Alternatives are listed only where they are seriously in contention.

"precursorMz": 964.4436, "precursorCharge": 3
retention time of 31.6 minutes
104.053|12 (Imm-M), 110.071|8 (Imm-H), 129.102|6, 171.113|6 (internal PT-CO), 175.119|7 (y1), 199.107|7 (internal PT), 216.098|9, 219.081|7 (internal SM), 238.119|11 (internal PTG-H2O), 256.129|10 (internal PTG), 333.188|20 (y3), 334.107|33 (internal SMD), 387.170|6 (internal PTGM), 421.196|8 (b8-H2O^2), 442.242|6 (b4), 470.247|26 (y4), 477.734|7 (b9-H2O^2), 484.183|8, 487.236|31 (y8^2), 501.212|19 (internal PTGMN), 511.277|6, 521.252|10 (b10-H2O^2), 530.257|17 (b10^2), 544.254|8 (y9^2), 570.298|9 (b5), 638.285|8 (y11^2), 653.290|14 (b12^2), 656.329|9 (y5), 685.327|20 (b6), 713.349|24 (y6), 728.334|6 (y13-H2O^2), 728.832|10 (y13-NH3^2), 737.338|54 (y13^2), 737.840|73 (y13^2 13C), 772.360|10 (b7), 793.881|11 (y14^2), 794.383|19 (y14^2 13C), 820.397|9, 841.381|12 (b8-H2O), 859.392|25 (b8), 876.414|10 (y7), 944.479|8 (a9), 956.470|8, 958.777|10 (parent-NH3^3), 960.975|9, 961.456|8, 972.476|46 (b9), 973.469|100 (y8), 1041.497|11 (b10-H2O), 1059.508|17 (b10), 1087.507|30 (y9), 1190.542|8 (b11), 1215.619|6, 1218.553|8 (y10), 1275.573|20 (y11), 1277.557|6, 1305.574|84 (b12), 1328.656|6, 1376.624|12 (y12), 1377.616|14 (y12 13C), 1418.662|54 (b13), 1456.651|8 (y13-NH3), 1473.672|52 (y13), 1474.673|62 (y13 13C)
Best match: RGEVQDSSISMDLPTGMNPYGWHGTR (confidence 99%)
Mods: none
Monoisotopic mass: 2890.3127 Da
Error: -1.3 ppm
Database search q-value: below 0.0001
Source protein: Methanolan biosynthesis EpsI domain-containing protein (Amuc_1469, B2UL18)
Position in protein: 28-53
Neutral mass: 2890.309 Da

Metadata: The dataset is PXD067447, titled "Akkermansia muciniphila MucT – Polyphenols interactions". Species: Akkermansia muciniphila ATCC BAA-835. enzyme=trypsin. The spectra come from Orbitrap Exploris 480, and fragmentation was by HCD.